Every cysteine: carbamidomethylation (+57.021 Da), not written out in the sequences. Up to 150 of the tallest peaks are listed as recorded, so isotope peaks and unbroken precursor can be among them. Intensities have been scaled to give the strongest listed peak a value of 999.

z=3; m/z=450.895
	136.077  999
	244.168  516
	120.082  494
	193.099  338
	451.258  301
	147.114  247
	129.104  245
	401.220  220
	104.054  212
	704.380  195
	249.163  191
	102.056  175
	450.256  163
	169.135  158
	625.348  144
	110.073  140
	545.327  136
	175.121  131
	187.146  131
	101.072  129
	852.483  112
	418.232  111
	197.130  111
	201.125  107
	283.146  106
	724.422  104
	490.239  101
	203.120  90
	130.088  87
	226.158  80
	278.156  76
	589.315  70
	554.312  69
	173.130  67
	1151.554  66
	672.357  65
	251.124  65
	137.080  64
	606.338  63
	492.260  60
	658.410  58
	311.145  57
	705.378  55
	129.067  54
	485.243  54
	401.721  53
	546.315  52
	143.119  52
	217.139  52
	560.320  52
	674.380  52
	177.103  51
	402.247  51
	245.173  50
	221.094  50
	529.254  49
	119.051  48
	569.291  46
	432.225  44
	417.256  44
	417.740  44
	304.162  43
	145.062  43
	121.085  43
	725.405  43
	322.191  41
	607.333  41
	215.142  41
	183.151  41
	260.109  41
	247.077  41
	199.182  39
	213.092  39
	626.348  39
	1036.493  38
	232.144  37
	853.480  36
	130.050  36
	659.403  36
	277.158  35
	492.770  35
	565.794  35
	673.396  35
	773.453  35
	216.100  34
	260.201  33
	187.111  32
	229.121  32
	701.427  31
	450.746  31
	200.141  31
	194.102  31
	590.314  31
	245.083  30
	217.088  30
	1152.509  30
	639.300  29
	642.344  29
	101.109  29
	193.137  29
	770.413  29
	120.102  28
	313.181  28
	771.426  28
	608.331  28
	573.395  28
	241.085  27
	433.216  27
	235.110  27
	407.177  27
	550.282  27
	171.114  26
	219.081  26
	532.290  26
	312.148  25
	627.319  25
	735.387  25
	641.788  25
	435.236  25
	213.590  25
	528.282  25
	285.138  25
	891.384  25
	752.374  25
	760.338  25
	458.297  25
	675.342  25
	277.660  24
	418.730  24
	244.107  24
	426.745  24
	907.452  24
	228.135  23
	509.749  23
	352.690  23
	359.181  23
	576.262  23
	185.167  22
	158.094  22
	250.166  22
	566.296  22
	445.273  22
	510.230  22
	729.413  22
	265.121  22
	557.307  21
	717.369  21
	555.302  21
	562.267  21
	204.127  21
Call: GYFMQVAHLER, probability 90%
Molecular formula: C61H91N17O16S | Bond coverage: 9 of 10 | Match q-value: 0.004 | Protein match: ATP-dependent RNA helicase DHX15 (DHX15, O43143) | Position in protein: 696-706 | Measured neutral mass: 1349.663 Da | Cleavage: one end was not made by the enzyme | Residues the ladder does not order: G1-Y2
Labelled peaks: 175.121 y1; 304.162 y2; 417.256 y3; 554.312 y4; 625.348 y5; 313.181 y5++; 724.422 y6; 852.483 y7; 426.745 y7++; 492.260 y8++; 565.794 y9++; 221.094 b2; 158.094 y1-NH3; 607.333 y5-H2O; 417.740 y7-H2O++; 418.232 y7-NH3++; 193.099 a2; 322.191 AHL internal; 359.181 MQV internal; 407.177 FMQ internal; 101.072 imm(Q); 102.056 imm(E); 104.054 imm(M); 110.073 imm(H); 120.082 imm(F); 136.077 imm(Y); 121.085 imm(F) isotope; 137.080 imm(Y) isotope; 194.102 a2 isotope; 418.730 y7-NH3++ isotope; 566.296 y9++ isotope; 608.331 y5-H2O isotope; 626.348 y5 isotope; 853.480 y7 isotope

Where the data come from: Organism of origin: Homo sapiens. Sample details: strain: HK-2; material: cells. enzyme=trypsin. For these measurements the instrument was Q Exactive and fragmentation was done by HCD.